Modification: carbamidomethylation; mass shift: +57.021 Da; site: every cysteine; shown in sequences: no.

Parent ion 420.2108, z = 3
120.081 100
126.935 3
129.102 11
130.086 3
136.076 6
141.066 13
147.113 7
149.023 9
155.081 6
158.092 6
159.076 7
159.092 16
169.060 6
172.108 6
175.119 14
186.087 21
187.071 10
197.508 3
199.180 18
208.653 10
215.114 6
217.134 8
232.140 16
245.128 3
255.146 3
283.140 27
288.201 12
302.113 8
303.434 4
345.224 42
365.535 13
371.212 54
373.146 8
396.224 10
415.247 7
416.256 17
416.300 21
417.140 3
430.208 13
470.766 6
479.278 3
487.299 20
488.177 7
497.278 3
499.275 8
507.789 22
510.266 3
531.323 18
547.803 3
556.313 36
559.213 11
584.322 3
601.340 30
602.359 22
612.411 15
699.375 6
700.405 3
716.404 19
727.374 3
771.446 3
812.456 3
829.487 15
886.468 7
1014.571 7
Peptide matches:
#1 ADWDAVNAAIGR (confidence 0.50)
#2 ADWDAVNAALGR (confidence 0.50)
Leucine and isoleucine cannot be told apart here.
Measured neutral mass: 1257.611 Da
Peak annotations for the first candidate: 158.092 y1-NH3 | 159.076 a2 | 159.092 W immonium | 169.060 b2-H2O | 175.119 y1 | 187.071 b2 | 215.114 y2-NH3 | 232.140 y2 | 345.224 y3 | 373.146 b3 | 417.140 int. DWD | 487.299 y5 | 488.177 b4 | 559.213 b5 | 601.340 y6 | 700.405 y7 | 771.446 y8 | 886.468 y9
Probable second peptide in the scan: FPGQLNADLRK (3+, m/z 420.23): 147.113 y1 | 245.128 b2 | 416.300 y3 | 430.208 b4 | 531.323 y4 | 602.359 y5 | 716.404 y6 | 829.487 y7 | 1014.571 y9

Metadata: The protease here was trypsin. For these spectra the fragmentation method was HCD.